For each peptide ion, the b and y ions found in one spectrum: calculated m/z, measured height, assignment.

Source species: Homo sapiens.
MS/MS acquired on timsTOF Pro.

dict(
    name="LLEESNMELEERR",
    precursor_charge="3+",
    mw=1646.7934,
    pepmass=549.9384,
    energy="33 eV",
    peak_list={
    331.220: (1.000, "y2"),
    538.761: (0.409, "y8^2+"),
    572.293: (0.610, "b5"),
    702.389: (0.560, "y5"),
    767.862: (0.723, "y12^2+"),
    946.419: (0.358, "b8")
}
)

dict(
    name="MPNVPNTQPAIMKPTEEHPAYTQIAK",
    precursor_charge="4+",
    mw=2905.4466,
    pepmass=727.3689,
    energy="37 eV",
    peak_list={
    331.234: (1.000, "y3"),
    343.143: (0.336, "b3"),
    442.212: (0.511, "b4"),
    446.250: (0.920, "y8^2+"),
    459.293: (0.387, "y4"),
    539.265: (0.555, "b5"),
    560.340: (0.416, "y5"),
    579.301: (0.737, "y10^2+"),
    653.308: (0.562, "b6"),
    723.404: (0.489, "y6"),
    742.873: (0.336, "y13^2+"),
    754.355: (0.168, "b7"),
    794.441: (0.569, "y7"),
    806.920: (0.679, "y14^2+"),
    872.440: (0.847, "y15^2+"),
    882.414: (0.431, "b8"),
    891.493: (0.569, "y8"),
    939.958: (0.511, "b17^2+"),
    964.501: (0.299, "y17^2+"),
    1013.027: (0.533, "y18^2+"),
    1028.552: (0.621, "y9"),
    1050.504: (0.511, "b10"),
    1163.588: (0.299, "b11"),
    1184.602: (0.920, "y21^2+"),
    1233.128: (0.285, "y22^2+"),
    1294.628: (0.066, "b12"),
    1484.738: (0.365, "y13")
}
)

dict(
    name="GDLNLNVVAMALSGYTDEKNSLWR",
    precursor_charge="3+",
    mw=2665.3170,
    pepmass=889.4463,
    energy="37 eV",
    peak_list={
    400.183: (0.397, "b4"),
    513.267: (0.713, "b5"),
    627.310: (0.779, "b6"),
    656.320: (1.000, "y10^2+"),
    726.378: (0.588, "b7"),
    728.347: (0.228, "y12^2+"),
    1077.536: (0.419, "y19^2+"),
    1153.570: (0.485, "b22^2+"),
    1355.699: (0.382, "b14")
}
)

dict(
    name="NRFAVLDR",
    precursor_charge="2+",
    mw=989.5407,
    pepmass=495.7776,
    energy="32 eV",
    peak_list={
    403.230: (1.000, "y3"),
    418.220: (0.814, "b3"),
    489.257: (0.598, "b4"),
    573.336: (0.647, "y5"),
    588.325: (0.500, "b5"),
    701.409: (0.686, "b6"),
    720.404: (0.676, "y6"),
    816.436: (1.000, "b7")
}
)

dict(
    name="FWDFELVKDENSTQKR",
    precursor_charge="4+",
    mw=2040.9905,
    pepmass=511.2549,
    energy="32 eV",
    peak_list={
    303.214: (0.808, "y2"),
    431.272: (0.548, "y3"),
    532.320: (0.856, "y4"),
    602.818: (0.644, "y10^2+"),
    619.352: (0.808, "y5"),
    723.881: (1.000, "y12^2+"),
    862.438: (0.539, "y7"),
    977.465: (0.654, "y8"),
    1105.560: (0.106, "y9"),
    1204.628: (0.500, "y10")
}
)

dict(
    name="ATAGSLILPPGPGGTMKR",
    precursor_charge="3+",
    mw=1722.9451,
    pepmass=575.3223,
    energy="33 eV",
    peak_list={
    434.254: (0.504, "y3"),
    499.266: (1.000, "y10^2+"),
    501.267: (0.598, "b6"),
    614.351: (0.547, "b7"),
    649.345: (0.530, "y6"),
    727.435: (0.385, "b8"),
    803.419: (0.487, "y8"),
    900.472: (0.470, "y9"),
    978.562: (0.479, "b11"),
    997.525: (0.624, "y10")
}
)

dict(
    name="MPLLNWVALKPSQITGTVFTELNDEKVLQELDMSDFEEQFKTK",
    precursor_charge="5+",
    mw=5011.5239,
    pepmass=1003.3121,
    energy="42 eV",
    peak_list={
    342.185: (0.595, "b3"),
    390.716: (0.458, "y6^2+"),
    455.269: (0.637, "b4"),
    528.772: (0.631, "y8^2+"),
    569.312: (0.506, "b5"),
    629.801: (1.000, "y10^2+"),
    695.321: (0.458, "y11^2+"),
    739.913: (0.345, "b13^2+"),
    755.391: (0.464, "b6"),
    780.425: (0.292, "y6"),
    796.455: (0.405, "b14^2+"),
    846.979: (0.500, "b15^2+"),
    854.459: (0.488, "b7"),
    909.468: (0.226, "y7"),
    925.496: (0.280, "b8"),
    937.927: (0.690, "y15^2+"),
    1038.580: (0.310, "b9"),
    1044.004: (0.518, "y17^2+"),
    1049.082: (0.428, "b19^2+"),
    1056.536: (0.298, "y8"),
    1099.606: (0.893, "b20^2+"),
    1164.127: (0.405, "b21^2+"),
    1171.563: (0.250, "y9"),
    1287.107: (0.298, "y21^2+"),
    1350.760: (0.405, "b12"),
    1458.695: (0.303, "y24^2+")
}
)

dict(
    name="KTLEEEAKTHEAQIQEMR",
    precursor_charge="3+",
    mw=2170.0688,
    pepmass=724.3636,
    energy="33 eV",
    peak_list={
    563.261: (0.302, "y4"),
    571.275: (0.715, "y9^2+"),
    601.319: (0.466, "b5"),
    648.825: (0.689, "b11^2+"),
    676.345: (0.733, "y5"),
    721.364: (0.741, "y12^2+"),
    804.403: (0.379, "y6"),
    850.407: (0.715, "y14^2+"),
    875.440: (0.405, "y7"),
    914.928: (0.491, "y15^2+"),
    1004.483: (0.604, "y8"),
    1021.994: (0.785, "y17^2+"),
    1030.542: (1.000, "b9"),
    1242.590: (0.396, "y10"),
    1570.764: (0.483, "y13")
}
)

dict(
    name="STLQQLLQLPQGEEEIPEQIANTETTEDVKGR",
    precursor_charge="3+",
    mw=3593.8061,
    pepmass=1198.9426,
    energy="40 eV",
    peak_list={
    459.304: (0.488, "y4"),
    558.288: (0.415, "b5"),
    625.305: (1.000, "y11^2+"),
    671.372: (0.496, "b6"),
    717.365: (0.593, "y13^2+"),
    781.394: (0.073, "y14^2+"),
    784.456: (0.439, "b7"),
    894.442: (0.797, "y16^2+"),
    905.469: (0.211, "y8"),
    912.515: (0.618, "b8"),
    1015.505: (0.602, "y18^2+"),
    1025.599: (0.683, "b9"),
    1034.511: (0.301, "y9"),
    1285.615: (0.829, "y23^2+"),
    1320.639: (0.691, "y12"),
    1342.156: (0.521, "y24^2+"),
    1406.186: (0.163, "y25^2+")
}
)